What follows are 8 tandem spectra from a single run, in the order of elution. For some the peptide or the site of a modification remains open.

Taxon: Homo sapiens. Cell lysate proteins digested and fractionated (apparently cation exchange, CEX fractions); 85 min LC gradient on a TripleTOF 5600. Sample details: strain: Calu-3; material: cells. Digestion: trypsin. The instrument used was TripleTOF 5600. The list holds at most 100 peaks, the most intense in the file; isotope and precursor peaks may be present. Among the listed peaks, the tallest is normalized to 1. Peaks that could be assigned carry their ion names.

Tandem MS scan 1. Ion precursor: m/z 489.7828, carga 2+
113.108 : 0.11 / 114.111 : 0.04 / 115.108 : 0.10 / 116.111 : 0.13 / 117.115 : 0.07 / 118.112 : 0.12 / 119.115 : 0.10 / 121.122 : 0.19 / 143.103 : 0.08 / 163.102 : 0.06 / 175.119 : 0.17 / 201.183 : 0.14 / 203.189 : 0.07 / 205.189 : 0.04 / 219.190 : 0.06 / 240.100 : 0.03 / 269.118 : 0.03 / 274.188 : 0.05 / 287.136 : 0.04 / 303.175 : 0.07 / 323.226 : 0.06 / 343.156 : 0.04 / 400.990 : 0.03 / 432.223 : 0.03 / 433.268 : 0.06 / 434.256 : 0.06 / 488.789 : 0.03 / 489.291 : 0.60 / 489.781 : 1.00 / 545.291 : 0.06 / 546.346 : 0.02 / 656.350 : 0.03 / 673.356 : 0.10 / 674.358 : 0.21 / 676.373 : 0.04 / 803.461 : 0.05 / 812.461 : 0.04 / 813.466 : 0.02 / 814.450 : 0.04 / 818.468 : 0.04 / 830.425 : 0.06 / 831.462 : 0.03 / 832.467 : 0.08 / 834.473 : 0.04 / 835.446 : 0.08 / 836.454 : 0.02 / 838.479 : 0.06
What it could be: no peptide assigned

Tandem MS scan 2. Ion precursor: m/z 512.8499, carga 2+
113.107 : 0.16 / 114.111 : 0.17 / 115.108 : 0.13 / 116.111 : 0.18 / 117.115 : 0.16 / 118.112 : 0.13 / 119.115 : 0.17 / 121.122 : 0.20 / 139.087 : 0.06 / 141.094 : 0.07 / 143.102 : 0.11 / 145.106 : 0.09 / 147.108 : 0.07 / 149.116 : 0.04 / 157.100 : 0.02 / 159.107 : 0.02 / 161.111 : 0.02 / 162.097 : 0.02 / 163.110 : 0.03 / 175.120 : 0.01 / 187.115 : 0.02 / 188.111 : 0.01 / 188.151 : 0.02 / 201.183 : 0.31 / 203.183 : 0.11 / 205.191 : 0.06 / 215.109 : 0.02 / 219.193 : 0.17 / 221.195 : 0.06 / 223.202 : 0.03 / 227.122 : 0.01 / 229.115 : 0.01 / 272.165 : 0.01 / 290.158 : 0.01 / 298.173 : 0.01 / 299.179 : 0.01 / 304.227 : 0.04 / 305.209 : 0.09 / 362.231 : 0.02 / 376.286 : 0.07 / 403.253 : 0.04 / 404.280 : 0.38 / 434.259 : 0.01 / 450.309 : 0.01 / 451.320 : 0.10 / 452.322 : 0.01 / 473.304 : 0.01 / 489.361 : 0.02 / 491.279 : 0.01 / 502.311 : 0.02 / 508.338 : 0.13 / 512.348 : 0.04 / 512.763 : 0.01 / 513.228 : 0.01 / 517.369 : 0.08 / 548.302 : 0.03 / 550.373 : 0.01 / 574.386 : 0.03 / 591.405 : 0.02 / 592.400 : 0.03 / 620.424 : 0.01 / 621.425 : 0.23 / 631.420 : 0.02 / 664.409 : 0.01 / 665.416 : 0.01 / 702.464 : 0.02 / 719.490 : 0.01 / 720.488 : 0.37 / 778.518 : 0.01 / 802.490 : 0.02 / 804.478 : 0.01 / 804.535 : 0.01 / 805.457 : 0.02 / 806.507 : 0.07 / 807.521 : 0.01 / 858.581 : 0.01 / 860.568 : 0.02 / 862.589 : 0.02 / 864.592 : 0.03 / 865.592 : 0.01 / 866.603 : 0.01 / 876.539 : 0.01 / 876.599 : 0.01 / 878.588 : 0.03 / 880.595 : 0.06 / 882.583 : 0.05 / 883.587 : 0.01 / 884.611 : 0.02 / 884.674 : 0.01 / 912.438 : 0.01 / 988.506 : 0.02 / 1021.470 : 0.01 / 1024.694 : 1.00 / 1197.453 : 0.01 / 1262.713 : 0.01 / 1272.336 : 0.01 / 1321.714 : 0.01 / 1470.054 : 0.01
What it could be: no reliable match

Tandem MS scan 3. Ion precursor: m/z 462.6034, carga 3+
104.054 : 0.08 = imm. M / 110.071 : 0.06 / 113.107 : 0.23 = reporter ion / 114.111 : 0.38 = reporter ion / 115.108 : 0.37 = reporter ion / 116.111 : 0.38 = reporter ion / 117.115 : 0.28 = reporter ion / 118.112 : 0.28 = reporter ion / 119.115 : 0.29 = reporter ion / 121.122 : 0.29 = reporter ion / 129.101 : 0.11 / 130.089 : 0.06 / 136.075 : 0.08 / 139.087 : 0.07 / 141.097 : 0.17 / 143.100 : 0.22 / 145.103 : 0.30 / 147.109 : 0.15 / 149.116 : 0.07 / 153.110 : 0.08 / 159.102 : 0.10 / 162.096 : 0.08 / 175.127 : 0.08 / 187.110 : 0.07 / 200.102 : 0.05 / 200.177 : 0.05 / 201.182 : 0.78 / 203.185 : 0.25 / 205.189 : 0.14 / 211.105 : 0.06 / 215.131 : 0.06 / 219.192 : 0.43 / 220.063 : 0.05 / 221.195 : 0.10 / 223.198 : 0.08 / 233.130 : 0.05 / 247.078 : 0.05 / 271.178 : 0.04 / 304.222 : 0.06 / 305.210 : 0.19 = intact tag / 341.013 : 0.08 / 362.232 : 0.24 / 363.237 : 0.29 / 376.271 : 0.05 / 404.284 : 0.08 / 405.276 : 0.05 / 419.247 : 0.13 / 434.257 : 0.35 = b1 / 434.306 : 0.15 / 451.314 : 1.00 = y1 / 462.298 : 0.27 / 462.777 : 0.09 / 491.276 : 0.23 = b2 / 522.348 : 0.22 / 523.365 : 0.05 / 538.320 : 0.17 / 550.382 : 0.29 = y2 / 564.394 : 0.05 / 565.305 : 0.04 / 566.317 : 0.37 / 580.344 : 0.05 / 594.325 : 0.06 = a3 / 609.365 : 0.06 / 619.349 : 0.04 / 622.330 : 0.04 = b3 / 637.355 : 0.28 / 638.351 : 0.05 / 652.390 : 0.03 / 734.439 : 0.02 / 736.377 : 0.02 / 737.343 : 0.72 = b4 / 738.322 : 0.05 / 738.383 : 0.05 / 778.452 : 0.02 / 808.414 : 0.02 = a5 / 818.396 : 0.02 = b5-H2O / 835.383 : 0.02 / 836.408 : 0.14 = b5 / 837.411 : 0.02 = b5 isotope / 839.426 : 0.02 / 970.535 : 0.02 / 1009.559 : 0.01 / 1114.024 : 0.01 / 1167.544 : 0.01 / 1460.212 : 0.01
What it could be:
* [+304.2054]-EGMDVVK[+304.2054]: high
Elemental formula: C46[13C]14H104N14[15N]2O18S | Monoisotopic mass: 1384.7846 Da

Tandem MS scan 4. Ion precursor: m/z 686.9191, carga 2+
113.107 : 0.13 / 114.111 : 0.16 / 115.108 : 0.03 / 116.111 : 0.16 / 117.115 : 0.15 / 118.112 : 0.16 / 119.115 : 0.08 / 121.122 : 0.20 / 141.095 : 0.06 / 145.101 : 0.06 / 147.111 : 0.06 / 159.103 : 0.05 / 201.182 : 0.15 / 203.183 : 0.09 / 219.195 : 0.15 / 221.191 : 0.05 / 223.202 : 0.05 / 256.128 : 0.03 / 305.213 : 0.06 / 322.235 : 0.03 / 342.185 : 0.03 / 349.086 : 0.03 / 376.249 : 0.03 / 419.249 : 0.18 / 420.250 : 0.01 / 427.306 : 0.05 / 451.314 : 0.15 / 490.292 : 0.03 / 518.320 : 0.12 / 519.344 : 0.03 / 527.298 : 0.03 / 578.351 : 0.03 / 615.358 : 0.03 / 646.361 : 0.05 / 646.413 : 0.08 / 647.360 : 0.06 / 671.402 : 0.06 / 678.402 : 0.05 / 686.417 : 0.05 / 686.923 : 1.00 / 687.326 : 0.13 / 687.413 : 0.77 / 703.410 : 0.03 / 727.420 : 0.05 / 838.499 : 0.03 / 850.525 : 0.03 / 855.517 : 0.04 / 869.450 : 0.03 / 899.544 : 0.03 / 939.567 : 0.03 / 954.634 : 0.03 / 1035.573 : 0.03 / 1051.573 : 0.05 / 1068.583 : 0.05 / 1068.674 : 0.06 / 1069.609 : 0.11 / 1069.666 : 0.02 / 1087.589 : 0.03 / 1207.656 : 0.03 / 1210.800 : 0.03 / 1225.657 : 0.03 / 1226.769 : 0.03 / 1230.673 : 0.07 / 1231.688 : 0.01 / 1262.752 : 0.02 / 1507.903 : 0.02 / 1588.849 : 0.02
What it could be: not identified

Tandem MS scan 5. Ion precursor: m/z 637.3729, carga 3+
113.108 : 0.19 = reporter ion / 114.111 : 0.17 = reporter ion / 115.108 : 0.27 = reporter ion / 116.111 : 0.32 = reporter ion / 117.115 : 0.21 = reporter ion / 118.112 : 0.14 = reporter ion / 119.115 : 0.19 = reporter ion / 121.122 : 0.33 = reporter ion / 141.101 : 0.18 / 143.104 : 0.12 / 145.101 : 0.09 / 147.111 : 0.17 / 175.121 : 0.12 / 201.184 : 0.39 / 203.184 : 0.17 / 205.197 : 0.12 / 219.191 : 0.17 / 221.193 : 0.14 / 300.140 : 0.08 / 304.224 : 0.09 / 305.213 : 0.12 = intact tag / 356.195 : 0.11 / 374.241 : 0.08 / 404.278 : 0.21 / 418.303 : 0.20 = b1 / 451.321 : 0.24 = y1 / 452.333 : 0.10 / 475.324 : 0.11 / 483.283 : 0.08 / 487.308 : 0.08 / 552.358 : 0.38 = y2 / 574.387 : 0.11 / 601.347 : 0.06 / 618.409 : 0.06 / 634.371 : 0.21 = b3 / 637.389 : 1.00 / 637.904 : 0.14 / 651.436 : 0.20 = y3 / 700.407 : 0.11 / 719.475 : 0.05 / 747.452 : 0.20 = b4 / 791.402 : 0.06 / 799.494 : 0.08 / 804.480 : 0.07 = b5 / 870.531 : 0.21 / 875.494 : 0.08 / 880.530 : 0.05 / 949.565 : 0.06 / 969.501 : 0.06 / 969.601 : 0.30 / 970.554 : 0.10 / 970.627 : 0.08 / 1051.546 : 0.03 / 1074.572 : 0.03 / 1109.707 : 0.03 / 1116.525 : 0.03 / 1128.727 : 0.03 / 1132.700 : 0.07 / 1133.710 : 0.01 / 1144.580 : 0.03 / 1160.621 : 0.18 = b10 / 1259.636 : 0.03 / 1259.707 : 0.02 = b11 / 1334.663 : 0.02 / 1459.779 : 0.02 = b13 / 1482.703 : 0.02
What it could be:
* [+304.2054]-ISELGAGNGGVVTK[+304.2054]: high
Elemental formula: C69[13C]14H144N22[15N]2O26 | Monoisotopic mass: 1909.1094 Da

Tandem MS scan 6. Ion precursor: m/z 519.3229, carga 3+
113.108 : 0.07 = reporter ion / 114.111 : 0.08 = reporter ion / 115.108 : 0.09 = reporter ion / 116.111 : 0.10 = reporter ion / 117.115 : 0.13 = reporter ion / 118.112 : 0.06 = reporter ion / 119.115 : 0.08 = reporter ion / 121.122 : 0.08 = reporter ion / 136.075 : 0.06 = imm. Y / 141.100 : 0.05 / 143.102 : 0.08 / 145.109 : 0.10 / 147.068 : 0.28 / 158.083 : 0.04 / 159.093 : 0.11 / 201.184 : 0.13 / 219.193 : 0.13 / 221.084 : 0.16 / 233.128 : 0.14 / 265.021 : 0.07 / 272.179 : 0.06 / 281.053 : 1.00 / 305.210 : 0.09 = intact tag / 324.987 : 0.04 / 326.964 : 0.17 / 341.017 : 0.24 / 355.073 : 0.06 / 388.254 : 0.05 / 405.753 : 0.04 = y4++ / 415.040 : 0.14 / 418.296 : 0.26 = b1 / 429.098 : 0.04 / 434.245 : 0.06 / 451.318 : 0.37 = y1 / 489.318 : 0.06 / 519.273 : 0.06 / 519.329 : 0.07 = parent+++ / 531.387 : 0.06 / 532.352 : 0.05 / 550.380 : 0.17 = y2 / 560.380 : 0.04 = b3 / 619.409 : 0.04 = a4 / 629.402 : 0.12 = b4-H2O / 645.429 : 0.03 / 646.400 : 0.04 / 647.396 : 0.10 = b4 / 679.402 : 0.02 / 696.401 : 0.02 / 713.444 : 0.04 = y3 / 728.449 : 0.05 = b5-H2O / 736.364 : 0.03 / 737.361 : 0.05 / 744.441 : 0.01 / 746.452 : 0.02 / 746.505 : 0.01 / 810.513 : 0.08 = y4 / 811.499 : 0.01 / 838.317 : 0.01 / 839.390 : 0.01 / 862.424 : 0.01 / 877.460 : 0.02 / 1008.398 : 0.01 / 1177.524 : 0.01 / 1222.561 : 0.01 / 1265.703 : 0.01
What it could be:
* [+304.2054]-LAASVPYVK[+304.2054]: high
Elemental formula: C59[13C]14H122N16[15N]2O18 | Monoisotopic mass: 1554.9595 Da

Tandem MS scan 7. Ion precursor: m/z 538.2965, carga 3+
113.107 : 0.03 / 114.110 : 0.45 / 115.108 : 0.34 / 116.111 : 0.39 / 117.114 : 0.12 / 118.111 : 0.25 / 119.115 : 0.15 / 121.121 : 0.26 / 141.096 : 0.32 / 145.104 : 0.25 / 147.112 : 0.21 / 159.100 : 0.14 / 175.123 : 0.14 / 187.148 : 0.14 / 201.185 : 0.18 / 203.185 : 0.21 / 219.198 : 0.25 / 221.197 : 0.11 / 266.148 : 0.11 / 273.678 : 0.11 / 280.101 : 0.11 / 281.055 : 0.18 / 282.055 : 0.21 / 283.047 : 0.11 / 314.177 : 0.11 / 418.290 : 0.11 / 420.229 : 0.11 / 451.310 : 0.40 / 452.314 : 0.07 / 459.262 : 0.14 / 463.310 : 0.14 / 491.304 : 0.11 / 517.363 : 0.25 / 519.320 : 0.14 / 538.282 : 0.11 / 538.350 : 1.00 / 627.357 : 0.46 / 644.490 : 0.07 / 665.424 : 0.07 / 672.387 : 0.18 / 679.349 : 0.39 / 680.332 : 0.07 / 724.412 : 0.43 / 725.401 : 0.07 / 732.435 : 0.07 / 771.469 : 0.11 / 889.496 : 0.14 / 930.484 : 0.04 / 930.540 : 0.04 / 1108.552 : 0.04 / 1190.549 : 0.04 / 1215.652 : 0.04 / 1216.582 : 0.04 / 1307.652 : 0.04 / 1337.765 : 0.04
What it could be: no reliable match

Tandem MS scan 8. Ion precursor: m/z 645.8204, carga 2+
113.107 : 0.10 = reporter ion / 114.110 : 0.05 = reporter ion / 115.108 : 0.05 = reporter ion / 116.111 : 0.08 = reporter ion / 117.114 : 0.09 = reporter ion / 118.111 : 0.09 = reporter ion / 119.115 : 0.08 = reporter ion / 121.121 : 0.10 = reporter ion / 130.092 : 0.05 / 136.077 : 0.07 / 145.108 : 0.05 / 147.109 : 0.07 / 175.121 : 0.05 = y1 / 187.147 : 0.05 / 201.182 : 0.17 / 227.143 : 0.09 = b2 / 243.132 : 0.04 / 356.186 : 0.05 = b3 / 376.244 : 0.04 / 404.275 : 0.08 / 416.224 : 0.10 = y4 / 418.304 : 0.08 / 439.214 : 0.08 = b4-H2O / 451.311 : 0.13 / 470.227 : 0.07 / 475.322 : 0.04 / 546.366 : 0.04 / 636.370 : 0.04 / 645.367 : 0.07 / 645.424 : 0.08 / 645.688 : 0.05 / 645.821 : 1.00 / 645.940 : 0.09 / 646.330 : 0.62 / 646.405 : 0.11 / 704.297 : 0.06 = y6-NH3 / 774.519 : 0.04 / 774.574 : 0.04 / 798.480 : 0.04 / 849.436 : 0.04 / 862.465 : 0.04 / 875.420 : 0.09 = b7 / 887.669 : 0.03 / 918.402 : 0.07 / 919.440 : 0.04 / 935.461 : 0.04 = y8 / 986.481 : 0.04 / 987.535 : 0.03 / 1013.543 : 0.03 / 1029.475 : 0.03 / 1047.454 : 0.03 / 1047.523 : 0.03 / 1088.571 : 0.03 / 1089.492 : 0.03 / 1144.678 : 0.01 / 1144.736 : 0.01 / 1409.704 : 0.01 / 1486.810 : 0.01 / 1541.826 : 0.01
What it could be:
* [+42.0106]-ALETIC[+45.9877]RPSGR: very low